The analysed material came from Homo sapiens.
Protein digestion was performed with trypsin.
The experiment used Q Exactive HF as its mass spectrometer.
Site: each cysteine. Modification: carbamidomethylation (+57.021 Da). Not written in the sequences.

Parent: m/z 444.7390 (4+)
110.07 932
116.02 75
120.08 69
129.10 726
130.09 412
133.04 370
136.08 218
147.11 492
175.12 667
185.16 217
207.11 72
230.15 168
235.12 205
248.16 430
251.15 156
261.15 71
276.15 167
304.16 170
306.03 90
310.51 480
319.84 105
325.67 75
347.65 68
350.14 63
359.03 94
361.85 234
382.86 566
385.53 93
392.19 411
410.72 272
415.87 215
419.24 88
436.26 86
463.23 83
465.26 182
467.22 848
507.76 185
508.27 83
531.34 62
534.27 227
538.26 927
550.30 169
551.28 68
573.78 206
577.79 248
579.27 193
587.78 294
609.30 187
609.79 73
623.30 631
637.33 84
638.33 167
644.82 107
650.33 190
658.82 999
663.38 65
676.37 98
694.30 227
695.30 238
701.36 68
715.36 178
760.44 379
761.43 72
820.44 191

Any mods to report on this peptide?
No, none.

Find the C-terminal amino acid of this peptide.
The residue is lysine (K).

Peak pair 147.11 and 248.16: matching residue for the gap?
They sit 101.05 apart, and that matches threonine (T) (residue mass 101.05).

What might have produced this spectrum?
- HRVQELGHGCAALVTK: firm

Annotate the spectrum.
y1 at 147.11 | y2 at 248.16 | y5 at 531.34 | b4^2+ at 261.15 | b5 at 650.33 | b5^2+ at 325.67 | b7 at 820.44 | b7^2+ at 410.72 | b8^3+ at 319.84 | b9^2+ at 507.76 | b10^2+ at 587.78 | b10^3+ at 392.19 | b11^2+ at 623.30 | b11^3+ at 415.87 | b12^2+ at 658.82 | b13^2+ at 715.36 | y1-H2O at 129.10 | y1-NH3 at 130.09 | y2-H2O at 230.15 | b10-NH3^2+ at 579.27 | immonium H at 110.07 | immonium C(cam) at 133.04

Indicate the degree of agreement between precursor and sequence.
The m/z calculates to 444.7388, so the error is +0.5 ppm.